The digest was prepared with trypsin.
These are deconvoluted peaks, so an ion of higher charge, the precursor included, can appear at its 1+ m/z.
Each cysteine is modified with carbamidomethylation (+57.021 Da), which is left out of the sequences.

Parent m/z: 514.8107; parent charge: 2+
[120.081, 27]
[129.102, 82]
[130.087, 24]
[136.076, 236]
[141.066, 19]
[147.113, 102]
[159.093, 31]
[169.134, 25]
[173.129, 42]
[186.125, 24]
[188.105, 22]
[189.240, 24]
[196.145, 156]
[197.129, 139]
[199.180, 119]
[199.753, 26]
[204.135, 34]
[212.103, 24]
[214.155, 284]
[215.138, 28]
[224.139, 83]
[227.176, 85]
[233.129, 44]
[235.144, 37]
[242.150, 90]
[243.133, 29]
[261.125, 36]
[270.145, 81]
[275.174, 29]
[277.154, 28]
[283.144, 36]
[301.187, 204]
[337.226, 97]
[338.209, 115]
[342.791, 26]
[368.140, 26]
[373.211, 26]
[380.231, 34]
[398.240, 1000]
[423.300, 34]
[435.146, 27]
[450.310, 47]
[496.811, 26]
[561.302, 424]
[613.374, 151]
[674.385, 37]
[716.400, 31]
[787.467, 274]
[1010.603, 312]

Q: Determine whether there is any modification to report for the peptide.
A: No modification to report.

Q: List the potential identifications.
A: QILIYPPGK 99%

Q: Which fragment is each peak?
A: y1-H2O = 129.102; y1-NH3 = 130.087; Imm-Y = 136.076; y1 = 147.113; y2-H2O = 186.125; int(IL-CO) = 199.180; y2 = 204.135; a2 = 214.155; b2-H2O = 224.139; int(IL) = 227.176; int(YP-CO) = 233.129; b2 = 242.150; int(YP) = 261.125; int(IY) = 277.154; y3 = 301.187; b3-H2O = 337.226; b3-NH3 = 338.209; y4-H2O = 380.231; y4 = 398.240; b4-H2O = 450.310; y5 = 561.302; b5-H2O = 613.374; y6 = 674.385; y7 = 787.467

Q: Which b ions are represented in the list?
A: b2.